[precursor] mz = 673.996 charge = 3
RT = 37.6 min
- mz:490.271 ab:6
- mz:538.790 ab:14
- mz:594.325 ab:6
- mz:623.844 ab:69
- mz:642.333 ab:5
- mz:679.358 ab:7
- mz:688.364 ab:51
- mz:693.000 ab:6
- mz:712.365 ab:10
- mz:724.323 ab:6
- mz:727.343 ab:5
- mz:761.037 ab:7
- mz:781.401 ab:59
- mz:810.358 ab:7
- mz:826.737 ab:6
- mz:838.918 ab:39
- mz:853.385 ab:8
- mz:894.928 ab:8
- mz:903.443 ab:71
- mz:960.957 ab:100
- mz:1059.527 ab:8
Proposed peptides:
1) VDEDWEGISSSLEEIRR [0.90]
Modified residues: none
Theoretical neutral mass: 2018.9545 Da
Matched intensity: 84%
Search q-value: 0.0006
Stretches of unproven order: G7-I8, S9-R17
Ion assignments: 538.790 is y9²⁺, 623.844 is y11²⁺, 688.364 is y12²⁺, 781.401 is y13²⁺, 838.918 is y14²⁺, 903.443 is y15²⁺, 960.957 is y16²⁺, 679.358 is y12-H2O²⁺, 894.928 is y15-NH3²⁺

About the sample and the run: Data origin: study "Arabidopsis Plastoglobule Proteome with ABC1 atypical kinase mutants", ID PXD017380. The sample material stems from Arabidopsis thaliana. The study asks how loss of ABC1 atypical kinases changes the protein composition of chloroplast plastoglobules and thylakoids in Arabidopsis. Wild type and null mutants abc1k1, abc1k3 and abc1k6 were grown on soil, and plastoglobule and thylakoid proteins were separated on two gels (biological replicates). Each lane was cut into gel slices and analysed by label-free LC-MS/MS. Sample conditions: strain: Col-0; time: 2.5 weeks growth; medium: soil, 16 hour photoperiod. Digestion: trypsin. Note that the instrument was Q Exactive.